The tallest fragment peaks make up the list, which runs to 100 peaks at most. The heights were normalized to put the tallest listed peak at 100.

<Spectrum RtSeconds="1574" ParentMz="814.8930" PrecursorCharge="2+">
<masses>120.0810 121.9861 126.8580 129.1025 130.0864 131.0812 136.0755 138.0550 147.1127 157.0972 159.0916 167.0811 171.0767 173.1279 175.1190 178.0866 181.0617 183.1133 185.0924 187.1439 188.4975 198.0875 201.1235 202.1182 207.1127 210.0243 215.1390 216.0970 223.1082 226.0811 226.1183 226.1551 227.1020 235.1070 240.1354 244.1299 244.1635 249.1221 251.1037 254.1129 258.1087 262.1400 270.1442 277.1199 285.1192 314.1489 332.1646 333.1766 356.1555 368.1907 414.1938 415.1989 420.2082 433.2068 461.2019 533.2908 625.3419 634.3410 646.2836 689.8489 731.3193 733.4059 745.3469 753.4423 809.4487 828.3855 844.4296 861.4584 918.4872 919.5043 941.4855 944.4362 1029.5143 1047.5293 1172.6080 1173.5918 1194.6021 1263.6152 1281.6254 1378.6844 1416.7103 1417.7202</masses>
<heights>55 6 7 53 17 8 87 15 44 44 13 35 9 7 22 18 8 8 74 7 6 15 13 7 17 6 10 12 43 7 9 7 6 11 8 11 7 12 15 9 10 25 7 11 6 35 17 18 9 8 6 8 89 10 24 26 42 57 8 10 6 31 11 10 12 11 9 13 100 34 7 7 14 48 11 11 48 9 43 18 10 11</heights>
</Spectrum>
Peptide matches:
1. YSPSFQ[Deamidated]GQVTISADK (confidence 99%)
Molecular formula: C72H109N17O26 | Monoisotopic mass: 1627.7730 Da | Precursor error: -0.9 ppm | Explained intensity: 70% | Bond coverage: 13 of 14 | Protein: Immunoglobulin heavy variable 5-51 (IGHV5-51, A0A0C4DH38) | Residues: 79-93 | Taxon: Homo sapiens | Residues the ladder does not order: Y1-S2
Fragment ions: 120.0810 immonium F | 129.1025 y(1)-H2O | 130.0864 y(1)-NH3 | 136.0755 immonium Y | 147.1127 y(1) | 157.0972 internal-SP-CO | 167.0811 internal-SP-H2O | 173.1279 internal-VT-CO | 183.1133 internal-VT-H2O | 185.0924 internal-SP | 187.1439 internal-TI-CO | 201.1235 internal-VT | 207.1127 internal-SF-CO | 215.1390 internal-TI | 223.1082 a(2) | 235.1070 internal-SF | 244.1299 y(2)-H2O | 249.1221 internal-FQ[Deamidated]-CO | 251.1037 b(2) | 262.1400 y(2) | 277.1199 internal-FQ[Deamidated] | 333.1766 y(3) | 420.2082 y(4) | 461.2019 internal-PSFQ[Deamidated] | 533.2908 y(5) | 634.3410 y(6) | 646.2836 internal-PSFQ[Deamidated]GQ | 689.8489 y(13)(2+) | 733.4059 y(7) | 844.4296 y(8)-NH3 | 861.4584 y(8) | 918.4872 y(9) | 1029.5143 y(10)-H2O | 1047.5293 y(10) | 1194.6021 y(11) | 1263.6152 y(12)-H2O | 1281.6254 y(12) | 1378.6844 y(13)

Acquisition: The origin of the sample is Homo sapiens. The sample: material: serum; clinical group: HLA-conferred type 1 diabetes risk; time: time of delivery. Digest: trypsin. MS instrument: Q Exactive HF | fragmentation: HCD.